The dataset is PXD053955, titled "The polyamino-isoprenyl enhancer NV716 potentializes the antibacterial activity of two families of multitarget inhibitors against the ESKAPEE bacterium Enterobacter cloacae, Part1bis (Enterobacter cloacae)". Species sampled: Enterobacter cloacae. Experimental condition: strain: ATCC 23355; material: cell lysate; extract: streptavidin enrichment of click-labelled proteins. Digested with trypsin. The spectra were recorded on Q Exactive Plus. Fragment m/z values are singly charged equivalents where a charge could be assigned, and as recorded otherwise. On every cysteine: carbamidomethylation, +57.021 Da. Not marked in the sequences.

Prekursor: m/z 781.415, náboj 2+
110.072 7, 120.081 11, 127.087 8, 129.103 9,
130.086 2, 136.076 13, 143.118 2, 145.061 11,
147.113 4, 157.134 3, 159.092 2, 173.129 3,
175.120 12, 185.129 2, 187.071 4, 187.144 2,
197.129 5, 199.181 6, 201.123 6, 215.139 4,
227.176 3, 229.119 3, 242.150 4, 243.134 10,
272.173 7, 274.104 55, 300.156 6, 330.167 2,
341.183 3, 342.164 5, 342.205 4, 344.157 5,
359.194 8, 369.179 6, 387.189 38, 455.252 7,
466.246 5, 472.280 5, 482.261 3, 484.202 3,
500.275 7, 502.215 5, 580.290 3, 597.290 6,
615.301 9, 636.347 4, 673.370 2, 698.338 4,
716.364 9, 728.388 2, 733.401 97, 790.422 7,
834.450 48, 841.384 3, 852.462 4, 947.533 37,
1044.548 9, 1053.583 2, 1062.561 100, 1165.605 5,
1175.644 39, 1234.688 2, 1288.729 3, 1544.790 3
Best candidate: SGELIDLTPGLYQR (prob. 99%)
PTMs: none | Molecular formula: C69H112N18O23 | Intensity explained: 81% | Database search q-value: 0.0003 | Observed mass: 1560.815 Da | Order taken from the database: S1-G2, G10-L11, Y12-Q13
Assigned peaks: 136.076 is immonium Y, 145.061 is b2, 175.120 is y1, 187.071 is int(GE), 187.144 is int(LT-CO), 197.129 is int(LT-H2O), 199.181 is int(LI-CO), 201.123 is int(ID-CO), 215.139 is int(LT), 227.176 is int(LI), 229.119 is int(ID), 243.134 is int(EL), 274.104 is b3, 300.156 is int(GEL), 330.167 is int(DLT), 342.205 is int(LID), 359.194 is a4, 369.179 is b4-H2O, 387.189 is b4, 466.246 is y3, 472.280 is a5, 482.261 is b5-H2O, 500.275 is b5, 597.290 is b6-H2O, 615.301 is b6, 636.347 is y5, 728.388 is b7, 733.401 is y6, 834.450 is y7, 947.533 is y8, 1044.548 is y9-H2O, 1062.561 is y9, 1175.644 is y10, 1288.729 is y11